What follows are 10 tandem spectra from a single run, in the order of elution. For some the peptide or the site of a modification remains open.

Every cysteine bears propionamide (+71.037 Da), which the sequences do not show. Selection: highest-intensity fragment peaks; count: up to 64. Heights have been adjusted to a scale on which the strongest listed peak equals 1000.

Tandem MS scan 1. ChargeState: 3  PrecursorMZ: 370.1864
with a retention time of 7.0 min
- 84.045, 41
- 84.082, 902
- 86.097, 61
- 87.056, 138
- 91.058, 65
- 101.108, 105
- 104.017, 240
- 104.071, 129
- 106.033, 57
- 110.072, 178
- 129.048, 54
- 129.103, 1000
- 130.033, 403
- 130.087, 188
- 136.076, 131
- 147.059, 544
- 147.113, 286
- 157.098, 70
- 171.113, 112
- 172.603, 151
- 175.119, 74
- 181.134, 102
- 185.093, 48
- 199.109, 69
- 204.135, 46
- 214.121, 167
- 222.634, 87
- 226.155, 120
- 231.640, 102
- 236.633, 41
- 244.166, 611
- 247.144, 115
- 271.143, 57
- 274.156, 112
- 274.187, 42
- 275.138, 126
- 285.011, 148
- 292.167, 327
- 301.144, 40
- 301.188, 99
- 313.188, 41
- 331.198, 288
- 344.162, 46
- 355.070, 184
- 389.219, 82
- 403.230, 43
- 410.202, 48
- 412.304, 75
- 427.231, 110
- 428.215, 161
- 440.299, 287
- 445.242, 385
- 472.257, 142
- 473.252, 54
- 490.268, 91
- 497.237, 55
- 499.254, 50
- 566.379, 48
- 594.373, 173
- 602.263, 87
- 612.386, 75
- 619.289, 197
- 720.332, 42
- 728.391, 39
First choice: KYPTCNSPK
Certainty: secure
Also possible: -
Share of listed intensity explained: 59%
Bond coverage: 7 of 8
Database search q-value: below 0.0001
Source protein: Receptor-type tyrosine-protein phosphatase zeta (PTPRZ1, P23471)
Taxon: Homo sapiens
Neutral mass: 1107.537 Da
Order not shown by the fragments: K1-Y2
Annotation: 84.082 K-NH3 immonium, 87.056 N immonium, 101.108 a1+, 129.103 y1-H2O+, 130.087 y1-NH3+, 136.076 Y immonium, 147.113 y1+, 157.098 y3-H2O++, 214.121 y4-H2O++, 226.155 y2-H2O+, 236.633 b4-H2O++, 244.166 y2+, 274.156 b2-H2O+, 275.138 b2-NH3+, 292.167 b2+, 301.144 y5-H2O++, 313.188 y3-H2O+, 331.198 y3+, 389.219 b3+, 427.231 y4-H2O+, 428.215 y4-NH3+, 445.242 y4+, 472.257 b4-H2O+, 490.268 b4+, 602.263 y5-NH3+, 619.289 y5+, 720.332 y6+

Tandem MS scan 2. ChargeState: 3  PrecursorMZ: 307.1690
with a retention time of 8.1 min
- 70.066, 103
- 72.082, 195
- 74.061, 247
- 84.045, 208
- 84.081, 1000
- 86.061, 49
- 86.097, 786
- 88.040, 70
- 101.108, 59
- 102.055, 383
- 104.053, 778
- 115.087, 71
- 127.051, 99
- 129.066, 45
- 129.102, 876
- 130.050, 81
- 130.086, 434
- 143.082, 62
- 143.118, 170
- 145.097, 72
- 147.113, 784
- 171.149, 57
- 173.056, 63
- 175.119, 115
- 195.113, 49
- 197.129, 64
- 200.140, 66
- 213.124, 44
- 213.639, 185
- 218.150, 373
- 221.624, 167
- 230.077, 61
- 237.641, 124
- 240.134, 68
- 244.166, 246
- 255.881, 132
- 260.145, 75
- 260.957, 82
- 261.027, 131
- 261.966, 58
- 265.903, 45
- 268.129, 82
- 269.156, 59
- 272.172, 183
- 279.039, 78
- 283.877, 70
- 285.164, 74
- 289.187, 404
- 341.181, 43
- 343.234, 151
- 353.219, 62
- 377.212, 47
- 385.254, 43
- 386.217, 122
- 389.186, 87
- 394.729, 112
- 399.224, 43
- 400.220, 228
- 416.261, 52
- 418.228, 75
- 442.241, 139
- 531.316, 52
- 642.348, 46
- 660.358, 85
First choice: MKELEAAK
Certainty: secure
Also possible: -
Share of listed intensity explained: 67%
Bond coverage: 7 of 7
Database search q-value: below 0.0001
Source protein: Protein kinase C and casein kinase substrate in neurons protein 1 (PACSIN1, Q9BY11)
Taxon: Homo sapiens
Neutral mass: 918.485 Da
Order not shown by the fragments: none
Annotation: 74.061 y1++, 84.045 E-H2O immonium, 84.081 K-NH3 immonium, 86.097 L/I immonium, 101.108 K immonium, 102.055 E immonium, 104.053 M immonium, 115.087 internal-AA-CO, 129.102 y1-H2O+, 130.086 y1-NH3+, 143.082 internal-AA, 145.097 y3++, 147.113 y1+, 200.140 y2-H2O+, 218.150 y2+, 260.145 b2+, 289.187 y3+, 386.217 y7-NH3++, 389.186 b3+, 394.729 y7++, 400.220 y4-H2O+, 418.228 y4+, 531.316 y5+, 642.348 y6-H2O+, 660.358 y6+

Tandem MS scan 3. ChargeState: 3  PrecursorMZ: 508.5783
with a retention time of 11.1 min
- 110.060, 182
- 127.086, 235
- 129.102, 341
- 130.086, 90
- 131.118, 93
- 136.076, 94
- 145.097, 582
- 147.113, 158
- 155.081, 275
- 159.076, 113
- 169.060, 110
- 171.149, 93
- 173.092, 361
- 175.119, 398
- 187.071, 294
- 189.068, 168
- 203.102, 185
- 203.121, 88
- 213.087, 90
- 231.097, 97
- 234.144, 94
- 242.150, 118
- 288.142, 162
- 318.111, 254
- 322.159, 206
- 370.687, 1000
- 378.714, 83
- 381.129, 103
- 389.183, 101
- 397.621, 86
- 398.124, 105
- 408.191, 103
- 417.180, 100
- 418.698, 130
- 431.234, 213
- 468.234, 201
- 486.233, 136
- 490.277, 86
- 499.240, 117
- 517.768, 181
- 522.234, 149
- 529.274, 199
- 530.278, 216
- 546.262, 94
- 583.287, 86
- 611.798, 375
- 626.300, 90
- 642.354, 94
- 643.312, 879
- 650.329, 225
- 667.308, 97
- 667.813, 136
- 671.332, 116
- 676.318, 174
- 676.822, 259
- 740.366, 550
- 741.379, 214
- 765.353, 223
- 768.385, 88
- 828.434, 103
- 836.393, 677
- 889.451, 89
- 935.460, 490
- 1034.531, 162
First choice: ATEGMVVADKNCSK
Certainty: secure
Also possible: -
Share of listed intensity explained: 44%
Bond coverage: 12 of 13
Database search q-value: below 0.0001
Source protein: Proteasome subunit beta type-7 (PSMB7, Q99436)
Taxon: Homo sapiens
Neutral mass: 1522.713 Da
Order not shown by the fragments: A1-T2
Annotation: 129.102 y1-H2O+, 130.086 y1-NH3+, 145.097 a2+, 147.113 y1+, 155.081 b2-H2O+, 173.092 b2+, 234.144 y2+, 318.111 internal-EGM, 408.191 y3+, 417.180 internal-EGMV, 418.698 y7++, 468.234 y8++, 517.768 y9++, 522.234 y4+, 583.287 y10++, 611.798 y11++, 650.329 y5+, 667.308 y12-H2O++, 667.813 y12-NH3++, 676.318 y12++, 676.822 y12++ iso1, 765.353 y6+, 836.393 y7+, 935.460 y8+, 1034.531 y9+

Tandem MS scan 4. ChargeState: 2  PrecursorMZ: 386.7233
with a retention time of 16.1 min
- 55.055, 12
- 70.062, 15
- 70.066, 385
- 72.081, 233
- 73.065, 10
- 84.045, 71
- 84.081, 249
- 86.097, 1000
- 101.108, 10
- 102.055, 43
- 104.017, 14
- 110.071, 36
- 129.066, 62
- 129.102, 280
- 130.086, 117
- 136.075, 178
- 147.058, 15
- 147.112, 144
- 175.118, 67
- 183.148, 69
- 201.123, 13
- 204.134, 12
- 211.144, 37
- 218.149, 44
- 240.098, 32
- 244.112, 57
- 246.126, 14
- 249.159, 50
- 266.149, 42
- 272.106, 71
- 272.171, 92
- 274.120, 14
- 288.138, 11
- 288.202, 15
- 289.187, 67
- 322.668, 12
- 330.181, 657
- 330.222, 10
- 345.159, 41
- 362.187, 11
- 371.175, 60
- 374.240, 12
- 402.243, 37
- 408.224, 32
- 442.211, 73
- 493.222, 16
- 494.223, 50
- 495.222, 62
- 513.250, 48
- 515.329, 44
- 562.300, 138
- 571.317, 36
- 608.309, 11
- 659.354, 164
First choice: LPCVAAK
Certainty: probable
Also possible: -
Share of listed intensity explained: 78%
Bond coverage: 5 of 6
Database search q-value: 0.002
Source protein: Citrate synthase, mitochondrial (CS, O75390)
Taxon: Homo sapiens
Neutral mass: 771.432 Da
Order not shown by the fragments: C3-V4
Annotation: 70.066 P immonium, 72.081 V immonium, 84.081 K-NH3 immonium, 86.097 L/I immonium, 101.108 K immonium, 129.102 y1-H2O+, 130.086 y1-NH3+, 147.112 y1+, 183.148 a2+, 201.123 y2-NH3+, 211.144 b2+, 218.149 y2+, 244.112 internal-PC-CO, 246.126 internal-CV-CO, 272.106 internal-PC, 274.120 internal-CV, 289.187 y3+, 330.181 y6++, 345.159 internal-CVA, 371.175 internal-PCV, 442.211 internal-PCVA, 513.250 internal-PCVAA, 562.300 y5+, 659.354 y6+

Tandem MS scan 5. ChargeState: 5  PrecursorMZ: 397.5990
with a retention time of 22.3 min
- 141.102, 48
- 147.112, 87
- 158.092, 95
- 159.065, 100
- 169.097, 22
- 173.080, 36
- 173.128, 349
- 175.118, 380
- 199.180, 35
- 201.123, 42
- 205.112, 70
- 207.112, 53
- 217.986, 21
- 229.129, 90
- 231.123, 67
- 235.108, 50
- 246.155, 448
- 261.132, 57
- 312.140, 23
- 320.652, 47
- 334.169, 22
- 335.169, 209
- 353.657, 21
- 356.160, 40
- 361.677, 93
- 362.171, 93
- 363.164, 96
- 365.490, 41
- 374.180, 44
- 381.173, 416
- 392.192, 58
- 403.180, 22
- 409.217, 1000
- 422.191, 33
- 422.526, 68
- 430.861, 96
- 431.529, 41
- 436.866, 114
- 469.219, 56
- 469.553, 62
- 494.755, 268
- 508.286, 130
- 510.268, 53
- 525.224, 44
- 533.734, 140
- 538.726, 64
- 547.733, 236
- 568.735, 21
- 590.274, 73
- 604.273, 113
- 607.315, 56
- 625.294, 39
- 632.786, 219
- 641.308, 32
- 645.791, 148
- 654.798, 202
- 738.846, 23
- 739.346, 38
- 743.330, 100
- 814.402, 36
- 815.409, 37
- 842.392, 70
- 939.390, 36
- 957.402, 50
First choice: KHNNCMASHLTPAVYAR
Certainty: secure
Also possible: -
Share of listed intensity explained: 52%
Bond coverage: 9 of 16
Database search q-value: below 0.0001
Source protein: Creatine kinase U-type, mitochondrial (CKMT1A, P12532)
Taxon: Homo sapiens
Neutral mass: 1982.959 Da
Order not shown by the fragments: K1-S8
Annotation: 141.102 internal-PA-CO, 158.092 y1-NH3+, 169.097 internal-PA, 175.118 y1+, 205.112 y3++, 207.112 internal-YA-CO, 229.129 y2-NH3+, 235.108 internal-YA, 246.155 y2+, 365.490 b9+++, 392.192 y3-NH3+, 409.217 y3+, 436.866 b11+++, 469.219 b12+++, 469.553 b12+++ iso1, 508.286 y4+, 538.726 b9-H2O++, 547.733 b9++, 604.273 b10++, 645.791 b11-H2O++, 654.798 b11++, 738.846 b13++, 739.346 b13++ iso1, 939.390 b8-H2O+, 957.402 b8+

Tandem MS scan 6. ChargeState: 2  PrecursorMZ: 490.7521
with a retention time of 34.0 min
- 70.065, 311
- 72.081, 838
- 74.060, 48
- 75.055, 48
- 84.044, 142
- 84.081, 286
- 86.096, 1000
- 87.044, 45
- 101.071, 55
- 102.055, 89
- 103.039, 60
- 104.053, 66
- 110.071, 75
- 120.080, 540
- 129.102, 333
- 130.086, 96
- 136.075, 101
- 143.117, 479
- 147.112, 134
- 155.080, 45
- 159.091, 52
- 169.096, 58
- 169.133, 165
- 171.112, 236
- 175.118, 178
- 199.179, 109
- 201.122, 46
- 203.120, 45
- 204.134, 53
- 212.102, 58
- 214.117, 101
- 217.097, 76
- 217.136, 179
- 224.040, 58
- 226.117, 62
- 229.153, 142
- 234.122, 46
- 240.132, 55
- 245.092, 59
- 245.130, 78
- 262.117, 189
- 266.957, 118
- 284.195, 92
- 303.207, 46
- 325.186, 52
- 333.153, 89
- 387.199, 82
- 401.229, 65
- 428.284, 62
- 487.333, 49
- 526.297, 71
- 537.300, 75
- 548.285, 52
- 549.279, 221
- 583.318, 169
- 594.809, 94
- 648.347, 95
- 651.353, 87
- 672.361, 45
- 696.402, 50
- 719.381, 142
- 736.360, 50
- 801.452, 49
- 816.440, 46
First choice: FNAVCLSR
Certainty: uncertain
Also possible: FNAVLCSR (uncertain)
Neutral mass: 979.490 Da
Annotation under the best match: 72.081 V immonium, 86.096 L/I immonium, 120.080 F immonium, 175.118 y1+, 234.122 a2+, 245.092 b2-NH3+, 262.117 b2+, 333.153 b3+, 549.279 y4+, 648.347 y5+, 719.381 y6+
Probable second peptide in the scan: AVLLGPPGAGK (2+, m/z 490.30): 147.112 y1+, 171.112 b2+, 204.134 y2+, 284.195 b3+, 526.297 y6+, 583.318 y7+, 696.402 y8+

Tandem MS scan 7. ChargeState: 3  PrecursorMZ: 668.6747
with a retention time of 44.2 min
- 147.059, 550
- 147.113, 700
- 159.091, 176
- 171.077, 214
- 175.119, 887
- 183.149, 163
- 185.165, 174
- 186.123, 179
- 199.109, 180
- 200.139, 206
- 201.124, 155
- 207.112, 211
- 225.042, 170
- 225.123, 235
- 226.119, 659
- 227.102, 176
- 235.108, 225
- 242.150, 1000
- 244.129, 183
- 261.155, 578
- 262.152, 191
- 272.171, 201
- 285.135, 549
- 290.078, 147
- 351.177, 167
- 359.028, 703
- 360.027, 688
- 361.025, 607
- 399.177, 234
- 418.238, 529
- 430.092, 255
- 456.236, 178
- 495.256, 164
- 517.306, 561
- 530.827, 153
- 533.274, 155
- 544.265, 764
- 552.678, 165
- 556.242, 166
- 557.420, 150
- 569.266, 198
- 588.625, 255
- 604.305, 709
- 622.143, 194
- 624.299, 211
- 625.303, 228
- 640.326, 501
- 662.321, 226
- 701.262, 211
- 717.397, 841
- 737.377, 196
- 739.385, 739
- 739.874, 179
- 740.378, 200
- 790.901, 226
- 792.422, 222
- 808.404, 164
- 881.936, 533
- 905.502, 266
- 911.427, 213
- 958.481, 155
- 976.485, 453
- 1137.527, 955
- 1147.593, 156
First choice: LQFHNVKPECLEAYNK
Certainty: secure
Also possible: -
Share of listed intensity explained: 36%
Bond coverage: 13 of 15
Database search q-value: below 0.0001
Source protein: Protein NipSnap homolog 2 (NIPSNAP2, O75323)
Taxon: Homo sapiens
Neutral mass: 2003.002 Da
Order not shown by the fragments: L1-Q2, P8-E9
Annotation: 147.113 y1+, 225.123 b2-NH3+, 242.150 b2+, 244.129 y2-NH3+, 261.155 y2+, 351.177 internal-HNV, 399.177 internal-FHN, 495.256 y4+, 569.266 y9++, 624.299 y5+, 625.303 b10-H2O++, 640.326 b5+, 737.377 y6+, 739.385 b6+, 739.874 y12++, 740.378 y12++ iso1, 790.901 b13++, 808.404 y13++, 881.936 y14++, 911.427 y7+, 1137.527 y9+

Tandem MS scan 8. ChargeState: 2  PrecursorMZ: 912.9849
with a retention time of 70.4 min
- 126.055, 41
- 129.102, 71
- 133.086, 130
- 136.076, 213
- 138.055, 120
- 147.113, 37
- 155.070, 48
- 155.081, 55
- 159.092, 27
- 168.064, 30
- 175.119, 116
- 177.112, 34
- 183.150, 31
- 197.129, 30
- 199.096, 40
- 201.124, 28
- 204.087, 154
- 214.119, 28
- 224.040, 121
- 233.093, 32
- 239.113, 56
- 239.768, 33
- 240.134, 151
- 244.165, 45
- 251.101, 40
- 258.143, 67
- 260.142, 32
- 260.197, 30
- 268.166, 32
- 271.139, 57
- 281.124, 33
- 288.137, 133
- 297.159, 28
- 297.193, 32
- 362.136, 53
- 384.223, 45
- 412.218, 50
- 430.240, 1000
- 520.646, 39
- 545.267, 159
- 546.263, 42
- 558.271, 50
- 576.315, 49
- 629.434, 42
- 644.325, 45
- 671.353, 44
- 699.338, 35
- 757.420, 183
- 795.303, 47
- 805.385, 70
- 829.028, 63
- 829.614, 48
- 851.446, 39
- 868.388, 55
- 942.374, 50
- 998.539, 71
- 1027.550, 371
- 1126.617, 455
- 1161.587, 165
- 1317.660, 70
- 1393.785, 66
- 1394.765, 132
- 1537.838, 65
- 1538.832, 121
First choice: LCSGPGIVGNVLVDPSAR
Certainty: secure
Also possible: -
Share of listed intensity explained: 50%
Bond coverage: 9 of 17
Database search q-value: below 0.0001
Source protein: Mannose-1-phosphate guanylyltransferase catalytic subunit beta (GMPPB, Q9Y5P6)
Taxon: Homo sapiens
Neutral mass: 1823.955 Da
Order not shown by the fragments: L1-C2, S3-G4, P5-I7, G9-V11, P15-A17
Annotation: 155.081 internal-GP, 175.119 y1+, 214.119 internal-NV, 260.142 a2+, 268.166 internal-PGI, 271.139 internal-VGN, 288.137 b2+, 384.223 internal-IVGN, 430.240 y4+, 545.267 y5+, 644.325 y6+, 671.353 a7+, 699.338 b7+, 757.420 y7+, 1027.550 y10+, 1126.617 y11+, 1393.785 y14+, 1537.838 y16+

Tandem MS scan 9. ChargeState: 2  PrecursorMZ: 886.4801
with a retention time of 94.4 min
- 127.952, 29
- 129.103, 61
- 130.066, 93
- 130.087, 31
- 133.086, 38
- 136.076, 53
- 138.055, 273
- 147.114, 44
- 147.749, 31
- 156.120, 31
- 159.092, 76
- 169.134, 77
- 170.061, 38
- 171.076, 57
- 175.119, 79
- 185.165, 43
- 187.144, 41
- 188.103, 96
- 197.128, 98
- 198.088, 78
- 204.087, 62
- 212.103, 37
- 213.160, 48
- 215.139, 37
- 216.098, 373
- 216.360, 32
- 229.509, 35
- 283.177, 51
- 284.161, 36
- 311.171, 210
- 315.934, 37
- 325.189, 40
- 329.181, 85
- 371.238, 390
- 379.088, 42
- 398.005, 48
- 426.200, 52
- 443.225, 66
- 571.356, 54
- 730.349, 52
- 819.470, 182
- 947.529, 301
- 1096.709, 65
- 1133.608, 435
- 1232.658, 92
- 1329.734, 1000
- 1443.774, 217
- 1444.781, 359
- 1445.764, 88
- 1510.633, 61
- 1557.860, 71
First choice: NTLNPVWQTFSIPVR
Certainty: secure
Also possible: -
Share of listed intensity explained: 73%
Bond coverage: 9 of 14
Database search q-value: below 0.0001
Source protein: Copine-5 (CPNE5, Q9HCH3)
Taxon: Homo sapiens
Neutral mass: 1770.946 Da
Order not shown by the fragments: N1-T2, P5-V6, T9-F10, S11-I12, P13-V14
Annotation: 159.092 W immonium, 169.134 internal-PV-CO, 175.119 y1+, 187.144 internal-TL-CO, 188.103 a2+, 197.128 internal-PV, 198.088 b2-H2O+, 212.103 internal-NP, 215.139 internal-TL, 216.098 b2+, 311.171 b3-H2O+, 325.189 internal-LNP, 329.181 b3+, 371.238 y3+, 426.200 b4-NH3+, 443.225 b4+, 571.356 y5+, 819.470 y7+, 947.529 y8+, 1133.608 y9+, 1329.734 y11+, 1443.774 y12+, 1444.781 y12+ iso1

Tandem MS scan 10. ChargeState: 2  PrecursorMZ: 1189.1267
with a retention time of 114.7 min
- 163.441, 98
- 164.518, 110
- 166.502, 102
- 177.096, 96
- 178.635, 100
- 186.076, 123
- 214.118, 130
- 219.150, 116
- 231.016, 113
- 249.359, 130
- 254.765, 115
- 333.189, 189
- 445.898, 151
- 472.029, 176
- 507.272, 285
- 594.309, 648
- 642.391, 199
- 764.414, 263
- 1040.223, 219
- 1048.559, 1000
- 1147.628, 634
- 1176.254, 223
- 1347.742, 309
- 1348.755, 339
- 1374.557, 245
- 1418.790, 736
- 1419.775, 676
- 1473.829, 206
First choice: ALGSDLDSSLASLVGNLGISGTTTK
Certainty: probable
Also possible: -
Share of listed intensity explained: 55%
Bond coverage: 7 of 24
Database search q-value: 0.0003
Source protein: Clathrin coat assembly protein AP180 (SNAP91, O60641)
Taxon: Homo sapiens
Neutral mass: 2376.239 Da
Order not shown by the fragments: A1-L10, S12-L13, G15-L17, G18-I19, G21-K25
Annotation: 507.272 y5+, 594.309 y6+, 764.414 y8+, 1048.559 y11+, 1147.628 y12+, 1347.742 y14+, 1348.755 y14+ iso1, 1418.790 y15+

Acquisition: Sample: Homo sapiens. Pathological Tau was isolated from post-mortem brain tissue of people with different tauopathies to find disease-specific molecular features. This subset compares progressive supranuclear palsy, corticobasal degeneration and Pick's disease in one brain region (Brodmann area 39). Sample conditions: material: brain tissue, Brodmann area 39; extract: sarkosyl-insoluble fraction; clinical group: Pick's disease. Protease used: trypsin. Precursors were fragmented using HCD; instrument: Q Exactive HF.